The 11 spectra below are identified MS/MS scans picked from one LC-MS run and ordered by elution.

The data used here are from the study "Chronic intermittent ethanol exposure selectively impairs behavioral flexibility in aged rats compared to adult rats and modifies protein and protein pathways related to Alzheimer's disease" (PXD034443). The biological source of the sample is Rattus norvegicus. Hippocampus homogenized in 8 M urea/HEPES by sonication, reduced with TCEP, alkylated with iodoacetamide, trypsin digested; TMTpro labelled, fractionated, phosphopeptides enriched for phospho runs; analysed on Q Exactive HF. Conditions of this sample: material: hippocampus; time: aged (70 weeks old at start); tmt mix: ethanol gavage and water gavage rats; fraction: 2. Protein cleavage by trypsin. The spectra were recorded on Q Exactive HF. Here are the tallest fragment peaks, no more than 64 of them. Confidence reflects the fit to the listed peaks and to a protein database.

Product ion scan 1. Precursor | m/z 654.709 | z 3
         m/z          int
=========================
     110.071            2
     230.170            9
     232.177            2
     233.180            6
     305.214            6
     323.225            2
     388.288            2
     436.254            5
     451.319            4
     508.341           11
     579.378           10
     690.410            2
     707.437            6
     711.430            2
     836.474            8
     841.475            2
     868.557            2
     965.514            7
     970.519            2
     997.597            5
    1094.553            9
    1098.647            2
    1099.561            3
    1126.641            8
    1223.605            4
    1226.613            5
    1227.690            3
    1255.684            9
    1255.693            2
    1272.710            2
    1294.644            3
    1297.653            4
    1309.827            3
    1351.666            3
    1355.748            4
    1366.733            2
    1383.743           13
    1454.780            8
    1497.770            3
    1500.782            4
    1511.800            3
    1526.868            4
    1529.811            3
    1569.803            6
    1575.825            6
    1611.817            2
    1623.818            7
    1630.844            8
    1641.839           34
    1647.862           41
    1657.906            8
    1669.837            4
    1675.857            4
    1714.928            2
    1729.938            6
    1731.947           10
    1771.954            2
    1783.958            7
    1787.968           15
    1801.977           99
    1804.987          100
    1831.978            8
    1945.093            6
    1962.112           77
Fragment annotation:
whole tag 305.214
b1 436.254
y1 451.319
y2 508.341
y3 579.378
y4-NH3 690.410
y4 707.437
y5 836.474
b2 868.557
y6 965.514
b3 997.597
a4 1098.647
b4 1126.641
a5 1227.690
b5 1255.684
a6 1355.748
b6 1383.743
b7 1454.780
b8 1511.800
y8 1526.868
parent 1962.112
Potential peptides:
* [TMTpro]-MK[TMTpro]EEEQAGK[TMTpro], probability 99%

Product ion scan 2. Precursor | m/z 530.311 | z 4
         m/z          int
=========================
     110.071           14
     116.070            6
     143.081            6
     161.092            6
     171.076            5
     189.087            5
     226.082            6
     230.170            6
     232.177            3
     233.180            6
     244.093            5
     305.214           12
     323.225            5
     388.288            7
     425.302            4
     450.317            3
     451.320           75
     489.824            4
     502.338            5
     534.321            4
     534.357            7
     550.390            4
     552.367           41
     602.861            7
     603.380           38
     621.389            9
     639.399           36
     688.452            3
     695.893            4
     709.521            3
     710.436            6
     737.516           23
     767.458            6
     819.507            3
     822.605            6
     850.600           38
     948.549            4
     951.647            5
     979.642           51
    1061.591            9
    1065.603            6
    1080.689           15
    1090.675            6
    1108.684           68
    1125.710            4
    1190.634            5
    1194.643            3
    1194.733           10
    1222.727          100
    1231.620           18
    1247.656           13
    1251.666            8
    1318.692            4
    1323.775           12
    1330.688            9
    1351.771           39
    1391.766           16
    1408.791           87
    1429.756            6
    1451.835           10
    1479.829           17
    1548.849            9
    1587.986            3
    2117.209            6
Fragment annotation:
ST-CO internal 161.092
ST-H2O internal 171.076
ST internal 189.087
EN-H2O internal 226.082
EN internal 244.093
whole tag 305.214
y1 451.320
y2-H2O 534.357
y2 552.367
b5-H2O²⁺ 602.861
y3-H2O 621.389
y3 639.399
b7-H2O²⁺ 695.893
a1 709.521
y4 710.436
b1 737.516
y5 767.458
a2 822.605
b2 850.600
a3 951.647
b3 979.642
a4 1080.689
b4-H2O 1090.675
b4 1108.684
a5 1194.733
b5 1222.727
a6 1323.775
b6 1351.771
b7-NH3 1391.766
b7 1408.791
a8 1451.835
b8 1479.829
b9-H2O 1548.849
Potential peptides:
* [TMTpro]-K[TMTpro]LEENEGASTK[TMTpro], probability 99%

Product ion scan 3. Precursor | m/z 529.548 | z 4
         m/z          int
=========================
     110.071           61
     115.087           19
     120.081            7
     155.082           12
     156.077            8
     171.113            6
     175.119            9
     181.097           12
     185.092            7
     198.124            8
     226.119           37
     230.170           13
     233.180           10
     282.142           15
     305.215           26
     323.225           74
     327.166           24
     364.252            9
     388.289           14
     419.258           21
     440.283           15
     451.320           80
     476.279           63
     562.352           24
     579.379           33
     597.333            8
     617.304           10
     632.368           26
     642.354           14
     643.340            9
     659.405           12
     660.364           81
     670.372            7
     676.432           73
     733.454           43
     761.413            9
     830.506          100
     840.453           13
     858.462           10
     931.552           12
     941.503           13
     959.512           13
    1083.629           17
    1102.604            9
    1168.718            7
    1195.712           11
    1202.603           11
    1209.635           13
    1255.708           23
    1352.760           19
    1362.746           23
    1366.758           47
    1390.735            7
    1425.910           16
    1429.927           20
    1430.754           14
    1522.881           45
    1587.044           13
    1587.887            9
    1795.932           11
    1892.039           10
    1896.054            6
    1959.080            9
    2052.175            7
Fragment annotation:
GP internal 155.082
PS internal 185.092
PQ-CO internal 198.124
PQ internal 226.119
whole tag 305.215
TPQ internal 327.166
b1 419.258
y1 451.320
b2 476.279
y2-NH3 562.352
y2 579.379
a4 632.368
b4-H2O 642.354
b4-NH3 643.340
y3-NH3 659.405
b4 660.364
y3 676.432
y4 733.454
y5 830.506
b6-H2O 840.453
b6 858.462
y6 931.552
b7-H2O 941.503
b7 959.512
Potential peptides:
* [TMTpro]-NGPSPTTPQTPGPQK[TMTpro], probability 99%

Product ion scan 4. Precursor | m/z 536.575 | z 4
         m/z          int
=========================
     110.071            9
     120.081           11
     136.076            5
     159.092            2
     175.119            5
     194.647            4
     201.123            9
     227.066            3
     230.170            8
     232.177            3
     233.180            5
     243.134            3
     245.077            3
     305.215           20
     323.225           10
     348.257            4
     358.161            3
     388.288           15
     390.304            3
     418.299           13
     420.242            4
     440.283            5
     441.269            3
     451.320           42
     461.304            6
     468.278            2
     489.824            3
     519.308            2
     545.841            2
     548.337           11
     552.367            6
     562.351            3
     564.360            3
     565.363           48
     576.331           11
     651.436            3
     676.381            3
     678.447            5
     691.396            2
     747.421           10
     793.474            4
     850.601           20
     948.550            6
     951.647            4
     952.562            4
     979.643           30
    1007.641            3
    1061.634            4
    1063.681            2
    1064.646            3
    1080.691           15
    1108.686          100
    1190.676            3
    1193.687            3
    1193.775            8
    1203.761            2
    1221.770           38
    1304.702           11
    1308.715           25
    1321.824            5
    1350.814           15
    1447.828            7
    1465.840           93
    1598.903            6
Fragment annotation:
ED-H2O internal 227.066
EL internal 243.134
ED internal 245.077
whole tag 305.215
LED internal 358.161
a1 390.304
b1 418.299
y1 451.320
b4-H2O²⁺ 545.841
y2-NH3 548.337
K[TMTpro]E internal 562.351
y2 565.363
y3 678.447
K[TMTpro]EE internal 691.396
y4 793.474
b2 850.601
a3 951.647
b3 979.643
a4 1080.691
b4 1108.686
a5 1193.775
b5-H2O 1203.761
b5 1221.770
b6 1350.814
b7-H2O 1447.828
b7 1465.840
Potential peptides:
* [TMTpro]-IK[TMTpro]EELEDLNK[TMTpro], probability 99%

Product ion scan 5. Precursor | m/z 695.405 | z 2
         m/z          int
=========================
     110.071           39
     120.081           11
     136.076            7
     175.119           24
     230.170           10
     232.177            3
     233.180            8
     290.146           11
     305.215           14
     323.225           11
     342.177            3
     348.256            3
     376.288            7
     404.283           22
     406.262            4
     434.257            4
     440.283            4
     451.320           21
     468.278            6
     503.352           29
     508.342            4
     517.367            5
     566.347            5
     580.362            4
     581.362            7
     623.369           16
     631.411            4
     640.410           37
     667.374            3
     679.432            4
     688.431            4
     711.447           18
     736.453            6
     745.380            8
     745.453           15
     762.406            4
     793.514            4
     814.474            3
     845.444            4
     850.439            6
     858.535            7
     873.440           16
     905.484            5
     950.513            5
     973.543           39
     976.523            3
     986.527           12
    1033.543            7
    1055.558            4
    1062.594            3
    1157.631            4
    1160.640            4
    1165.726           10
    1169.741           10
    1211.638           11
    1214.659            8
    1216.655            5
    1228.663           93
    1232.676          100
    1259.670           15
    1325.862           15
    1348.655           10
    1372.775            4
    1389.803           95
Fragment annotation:
y1 175.119
y2 290.146
whole tag 305.215
a1 376.288
b1 404.283
b2 517.367
b3 631.411
b4 745.453
b5 858.535
y7 873.440
y8 986.527
parent 1389.803
Potential peptides:
* [TMTpro]-VINNILEDR, probability 90%
Further peaks fit a co-eluting peptide: [TMTpro]-VVHAFDMEDLGDK[TMTpro] (3+), giving y1 451.320, b2 503.352, y2 566.347, y3 623.369, b3 640.410, b4 711.447, y4 736.453, b6 973.543, b9 1348.655

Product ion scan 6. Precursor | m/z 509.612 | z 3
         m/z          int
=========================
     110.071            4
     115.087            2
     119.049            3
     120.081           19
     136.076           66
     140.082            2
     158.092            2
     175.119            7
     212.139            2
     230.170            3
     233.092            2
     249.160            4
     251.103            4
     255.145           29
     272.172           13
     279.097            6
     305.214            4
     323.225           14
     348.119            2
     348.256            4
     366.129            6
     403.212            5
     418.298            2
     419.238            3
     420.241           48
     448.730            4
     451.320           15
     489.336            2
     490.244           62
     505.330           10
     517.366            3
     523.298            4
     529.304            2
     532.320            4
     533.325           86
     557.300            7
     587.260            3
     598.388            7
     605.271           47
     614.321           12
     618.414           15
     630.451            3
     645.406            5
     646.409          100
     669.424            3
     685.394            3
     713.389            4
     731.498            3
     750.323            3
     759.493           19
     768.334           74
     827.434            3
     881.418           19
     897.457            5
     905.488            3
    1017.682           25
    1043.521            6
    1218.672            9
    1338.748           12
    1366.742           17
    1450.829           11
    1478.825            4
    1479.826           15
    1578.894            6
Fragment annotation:
Y immonium 136.076
y1-NH3 158.092
y1 175.119
YD-CO internal 251.103
y2-NH3 255.145
y2 272.172
YD internal 279.097
whole tag 305.214
YDS-H2O internal 348.119
YDS internal 366.129
y3 403.212
b1 420.241
y4 490.244
a2 505.330
b2 533.325
y5-H2O 587.260
y5 605.271
a3 618.414
b3 646.409
a4 731.498
y6-H2O 750.323
b4 759.493
y6 768.334
y7 881.418
Potential peptides:
* [TMTpro]-DLLIYDSMPR, probability 99%

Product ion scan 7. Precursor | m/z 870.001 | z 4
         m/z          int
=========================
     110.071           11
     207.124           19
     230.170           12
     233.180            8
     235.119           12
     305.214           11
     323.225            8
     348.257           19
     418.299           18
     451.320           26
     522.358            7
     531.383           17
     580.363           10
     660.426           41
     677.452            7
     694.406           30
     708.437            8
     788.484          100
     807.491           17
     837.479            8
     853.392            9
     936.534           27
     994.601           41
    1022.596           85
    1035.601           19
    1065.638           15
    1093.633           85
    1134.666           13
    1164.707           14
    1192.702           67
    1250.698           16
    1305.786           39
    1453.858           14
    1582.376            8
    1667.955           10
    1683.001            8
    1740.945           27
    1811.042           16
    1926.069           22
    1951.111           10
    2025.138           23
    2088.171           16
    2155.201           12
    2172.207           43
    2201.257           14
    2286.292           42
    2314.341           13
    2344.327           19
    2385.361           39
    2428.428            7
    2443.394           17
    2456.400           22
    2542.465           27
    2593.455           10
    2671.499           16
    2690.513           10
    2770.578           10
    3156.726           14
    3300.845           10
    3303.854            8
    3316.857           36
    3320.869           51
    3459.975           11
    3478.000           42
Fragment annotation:
H immonium 110.071
PH-CO internal 207.124
PH internal 235.119
whole tag 305.214
b1 418.299
y1 451.320
b2 531.383
y2 580.363
b3 660.426
y3 694.406
b4 788.484
y4 807.491
y5 936.534
a6 994.601
b6 1022.596
y6 1035.601
a7 1065.638
b7 1093.633
y7 1134.666
a8 1164.707
b8 1192.702
b9 1305.786
y10 1811.042
y11 1926.069
y12 2025.138
y13 2172.207
y18-H2O 2671.499
Potential peptides:
* [TMTpro]-ILEQPHAVLFVDEK[TMTpro]DVVEINEK[TMTpro], probability 99%

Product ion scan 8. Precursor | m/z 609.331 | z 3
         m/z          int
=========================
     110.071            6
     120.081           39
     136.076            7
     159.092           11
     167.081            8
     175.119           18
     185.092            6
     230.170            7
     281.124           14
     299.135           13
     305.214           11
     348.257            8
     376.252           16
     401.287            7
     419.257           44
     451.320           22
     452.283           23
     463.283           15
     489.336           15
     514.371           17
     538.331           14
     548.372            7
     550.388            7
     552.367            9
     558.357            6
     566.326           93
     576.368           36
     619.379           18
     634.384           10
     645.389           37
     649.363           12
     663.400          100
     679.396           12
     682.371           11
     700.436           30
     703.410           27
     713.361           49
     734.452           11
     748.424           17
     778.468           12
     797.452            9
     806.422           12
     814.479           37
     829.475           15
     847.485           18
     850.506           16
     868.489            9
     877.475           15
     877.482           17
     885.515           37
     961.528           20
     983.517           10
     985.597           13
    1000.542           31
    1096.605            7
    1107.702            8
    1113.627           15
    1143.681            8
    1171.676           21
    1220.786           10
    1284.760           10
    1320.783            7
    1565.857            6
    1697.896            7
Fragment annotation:
F immonium 120.081
y1 175.119
whole tag 305.214
y3 401.287
b1 419.257
y4 514.371
a2 538.331
b2 566.326
b3-CH4SO 649.363
y6 700.436
b3 713.361
y7-NH3 797.452
y7 814.479
y8-NH3 868.489
b5-CH4SO 877.475
y8 885.515
y9-NH3 983.517
y9 1000.542
y10-NH3 1096.605
y10 1113.627
Potential peptides:
* [TMTpro]-NFM[Oxidation]LDANGELLIR, probability 99%

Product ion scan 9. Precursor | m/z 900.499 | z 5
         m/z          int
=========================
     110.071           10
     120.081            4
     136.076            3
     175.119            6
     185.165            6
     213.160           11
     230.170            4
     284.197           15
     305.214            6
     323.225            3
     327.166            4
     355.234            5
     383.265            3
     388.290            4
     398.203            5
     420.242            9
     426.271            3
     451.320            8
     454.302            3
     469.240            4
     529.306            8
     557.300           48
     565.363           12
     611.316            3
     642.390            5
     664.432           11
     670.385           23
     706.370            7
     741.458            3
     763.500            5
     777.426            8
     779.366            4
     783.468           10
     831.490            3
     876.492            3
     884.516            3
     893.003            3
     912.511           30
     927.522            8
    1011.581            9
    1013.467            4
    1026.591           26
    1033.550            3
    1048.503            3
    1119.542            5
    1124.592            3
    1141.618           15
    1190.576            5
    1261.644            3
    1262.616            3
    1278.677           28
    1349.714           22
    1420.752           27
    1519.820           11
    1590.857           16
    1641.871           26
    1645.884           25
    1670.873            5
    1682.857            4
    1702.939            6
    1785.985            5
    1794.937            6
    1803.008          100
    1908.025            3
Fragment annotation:
H immonium 110.071
LIG internal 284.197
whole tag 305.214
QLI internal 355.234
b1 420.242
LVVN internal 426.271
y1 451.320
QLIV internal 454.302
a2 529.306
b2 557.300
y2 565.363
a3 642.390
y3 664.432
b3 670.385
y4 763.500
b4 783.468
a5 884.516
b5 912.511
b6 1011.581
Potential peptides:
* [TMTpro]-DHIIEVVGSSM[Oxidation]PLIGDHQDEDK[TMTpro]QLIVELVVNK[TMTpro], probability 90%

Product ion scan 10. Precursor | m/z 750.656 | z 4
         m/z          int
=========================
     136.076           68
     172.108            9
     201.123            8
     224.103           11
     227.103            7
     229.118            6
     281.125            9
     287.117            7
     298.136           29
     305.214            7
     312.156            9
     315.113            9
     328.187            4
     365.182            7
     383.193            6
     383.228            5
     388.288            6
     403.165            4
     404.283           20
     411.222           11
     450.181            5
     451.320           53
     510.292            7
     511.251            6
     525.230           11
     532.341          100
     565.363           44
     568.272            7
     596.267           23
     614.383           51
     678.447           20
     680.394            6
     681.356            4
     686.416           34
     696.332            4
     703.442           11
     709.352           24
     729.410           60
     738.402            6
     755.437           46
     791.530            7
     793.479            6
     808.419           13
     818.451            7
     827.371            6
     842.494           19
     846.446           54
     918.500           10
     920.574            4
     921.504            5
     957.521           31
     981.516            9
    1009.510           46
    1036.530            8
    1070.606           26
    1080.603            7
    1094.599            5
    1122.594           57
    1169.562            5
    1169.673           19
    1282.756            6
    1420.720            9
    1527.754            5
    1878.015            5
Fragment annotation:
Y immonium 136.076
LD-CO internal 201.123
PE internal 227.103
LD internal 229.118
whole tag 305.214
PGC[Carbamidomethyl] internal 315.113
VLD internal 328.187
b1 404.283
PEAI internal 411.222
y1 451.320
PEAIV internal 510.292
PSNPE internal 525.230
b2 532.341
PSNPEA internal 596.267
y2 614.383
b4 686.416
y3 729.410
a5 818.451
y4 842.494
b5 846.446
y5 957.521
a6 981.516
b6 1009.510
y6 1070.606
a7 1094.599
b7 1122.594
y7 1169.673
y8 1282.756
b10 1420.720
y14 1878.015
Potential peptides:
* [TMTpro]-VQPGC[Carbamidomethyl]YLPSNPEAIVLDIDYK[TMTpro], probability 99%

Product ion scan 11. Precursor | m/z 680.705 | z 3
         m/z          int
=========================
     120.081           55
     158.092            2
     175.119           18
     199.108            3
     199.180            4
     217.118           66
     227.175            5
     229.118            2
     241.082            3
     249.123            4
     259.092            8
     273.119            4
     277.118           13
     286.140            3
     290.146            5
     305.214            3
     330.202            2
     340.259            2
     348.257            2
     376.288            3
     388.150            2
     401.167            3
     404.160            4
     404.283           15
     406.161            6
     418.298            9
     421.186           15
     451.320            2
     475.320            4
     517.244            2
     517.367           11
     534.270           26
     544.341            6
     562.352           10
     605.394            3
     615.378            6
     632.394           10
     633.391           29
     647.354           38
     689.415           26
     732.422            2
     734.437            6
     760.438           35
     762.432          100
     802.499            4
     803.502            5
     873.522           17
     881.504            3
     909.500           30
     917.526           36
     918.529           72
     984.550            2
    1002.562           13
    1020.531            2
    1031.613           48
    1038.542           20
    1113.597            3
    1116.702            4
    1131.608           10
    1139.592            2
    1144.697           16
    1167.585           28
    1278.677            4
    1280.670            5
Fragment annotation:
F immonium 120.081
y1-NH3 158.092
y1 175.119
LL-CO internal 199.180
LL internal 227.175
EE-H2O internal 241.082
EF-CO internal 249.123
EE internal 259.092
y2-NH3 273.119
EF internal 277.118
y2 290.146
whole tag 305.214
LLL internal 340.259
EFE-H2O internal 388.150
y3-NH3 404.160
EFE internal 406.161
b1 418.298
y3 421.186
b2 475.320
y4-NH3 517.244
y4 534.270
b3-H2O 544.341
b3 562.352
a4 605.394
b4-H2O 615.378
b4 633.391
y5 647.354
a5 734.437
y6 760.438
b5 762.432
y7 873.522
a6 881.504
b6 909.500
y8-H2O 984.550
y8 1002.562
b7-H2O 1020.531
b7 1038.542
y9-H2O 1113.597
y9 1131.608
a8 1139.592
b8 1167.585
y10 1278.677
b9 1280.670
Potential peptides:
* [TMTpro]-IGSAEFEELLLLMDR, probability 99%